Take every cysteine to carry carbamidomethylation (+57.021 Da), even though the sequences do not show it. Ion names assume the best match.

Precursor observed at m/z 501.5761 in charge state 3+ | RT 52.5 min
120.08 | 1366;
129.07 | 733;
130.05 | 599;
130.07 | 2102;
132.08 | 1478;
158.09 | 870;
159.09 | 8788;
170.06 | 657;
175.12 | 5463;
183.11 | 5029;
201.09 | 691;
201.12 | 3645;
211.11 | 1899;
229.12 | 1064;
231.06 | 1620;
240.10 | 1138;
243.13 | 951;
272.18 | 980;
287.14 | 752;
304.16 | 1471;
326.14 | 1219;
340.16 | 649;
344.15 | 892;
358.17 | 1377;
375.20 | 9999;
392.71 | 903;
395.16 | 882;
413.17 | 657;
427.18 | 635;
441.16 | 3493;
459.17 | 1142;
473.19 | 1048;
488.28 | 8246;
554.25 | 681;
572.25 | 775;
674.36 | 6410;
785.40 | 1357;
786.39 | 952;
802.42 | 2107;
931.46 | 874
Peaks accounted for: y(1)-17 at 158.09, immonium W at 159.09, y(1) at 175.12, int AE at 201.09, a(2) at 201.12, b(2)-18 at 211.11, b(2) at 229.12, int DD at 231.06, int LE at 243.13, y(2)-17 at 287.14, y(2) at 304.16, b(3)-18 at 326.14, b(3) at 344.15, y(3)-17 at 358.17, y(3) at 375.20, y(6)-18(2+) at 392.71, b(4)-18 at 441.16, b(4) at 459.17, int DDLE at 473.19, y(4) at 488.28, b(5)-18 at 554.25, b(5) at 572.25, y(5) at 674.36, y(6)-17 at 785.40, y(6) at 802.42, y(7) at 931.46
Likeliest peptide: EVDDLEQWIAER
Estimated confidence: 0.99
Modified residues: none
Formula: C65H99N17O24
Calculated monoisotopic mass: 1501.7049 Da
Precursor error: +1.1 ppm
Explained intensity: 79%
Bonds covered: 10 of 11
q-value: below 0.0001
From protein: Spectrin beta chain, non-erythrocytic 1 (SPTBN1, Q01082)
Residues: 1706-1717
Taxon: Homo sapiens
Order taken from the database: E1-V2

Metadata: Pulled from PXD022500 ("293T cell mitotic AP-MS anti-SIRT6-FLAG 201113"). Sample source (organism): Homo sapiens. Proteins were subjected to digestion with trypsin. Data were collected with HCD fragmentation on Q Exactive HF.